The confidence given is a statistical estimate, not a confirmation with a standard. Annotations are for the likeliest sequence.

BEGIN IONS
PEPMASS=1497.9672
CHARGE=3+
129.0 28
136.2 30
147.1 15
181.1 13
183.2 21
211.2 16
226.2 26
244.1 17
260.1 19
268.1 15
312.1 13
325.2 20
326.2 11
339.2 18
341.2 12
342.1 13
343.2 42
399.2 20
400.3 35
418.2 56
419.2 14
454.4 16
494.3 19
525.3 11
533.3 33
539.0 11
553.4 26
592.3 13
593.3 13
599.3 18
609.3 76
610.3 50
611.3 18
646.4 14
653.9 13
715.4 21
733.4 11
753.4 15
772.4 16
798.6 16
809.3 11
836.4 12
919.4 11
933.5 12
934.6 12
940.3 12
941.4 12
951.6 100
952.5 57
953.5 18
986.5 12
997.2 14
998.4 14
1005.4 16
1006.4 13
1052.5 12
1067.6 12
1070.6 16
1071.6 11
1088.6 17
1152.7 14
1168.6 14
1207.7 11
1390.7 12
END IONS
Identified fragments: nothing assigned
Peptide: unknown
Measured neutral mass: 4490.880 Da

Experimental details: This one is from Mus musculus. MS/MS acquired on Orbitrap Fusion Lumos. Fragment m/z values are accurate only to about 0.5.